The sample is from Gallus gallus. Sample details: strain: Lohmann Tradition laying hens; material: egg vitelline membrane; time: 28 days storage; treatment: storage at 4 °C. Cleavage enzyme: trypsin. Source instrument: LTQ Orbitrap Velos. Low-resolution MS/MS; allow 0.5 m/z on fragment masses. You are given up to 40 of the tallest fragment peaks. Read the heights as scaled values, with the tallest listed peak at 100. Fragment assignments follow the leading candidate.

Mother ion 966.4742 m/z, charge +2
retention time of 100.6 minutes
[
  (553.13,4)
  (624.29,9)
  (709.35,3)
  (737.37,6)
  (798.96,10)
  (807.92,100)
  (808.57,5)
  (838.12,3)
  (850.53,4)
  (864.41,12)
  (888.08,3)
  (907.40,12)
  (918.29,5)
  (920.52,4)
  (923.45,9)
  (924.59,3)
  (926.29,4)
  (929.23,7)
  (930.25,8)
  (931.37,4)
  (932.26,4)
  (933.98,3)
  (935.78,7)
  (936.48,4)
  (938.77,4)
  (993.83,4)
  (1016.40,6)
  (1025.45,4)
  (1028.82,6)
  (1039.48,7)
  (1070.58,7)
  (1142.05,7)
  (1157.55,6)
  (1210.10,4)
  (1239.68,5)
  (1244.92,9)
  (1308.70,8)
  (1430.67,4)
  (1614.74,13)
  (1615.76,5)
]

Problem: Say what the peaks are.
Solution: y15^2+ (807.92); y15 (1614.74); y16^2+ (864.41); y8 (907.40); y15-H2O^2+ (798.96); y5 (624.29); b13 (1308.70); y9 (1070.58); y10 (1157.55); y6 (737.37); y15 isotope (1615.76); y13 (1430.67); b10 (1025.45); y7 (850.53); y4 (553.13)

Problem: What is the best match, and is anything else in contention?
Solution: GFIPSGESSYGLLAENYK
Estimated confidence: 0.99
Other candidates: n/a

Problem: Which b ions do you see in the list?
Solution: b10 and b13.

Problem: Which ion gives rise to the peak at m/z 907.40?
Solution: m/z 907.40: y8, the last 8 residues (GLLAENYK), charge 1+.

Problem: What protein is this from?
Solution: Latent-transforming growth factor beta-binding protein 1 (LTBP1, A0A8V0XPE8), residues 1344 to 1361.

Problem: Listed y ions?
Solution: y4, y5, y6, y7, y8, y9, y10, y13, y15 and y16.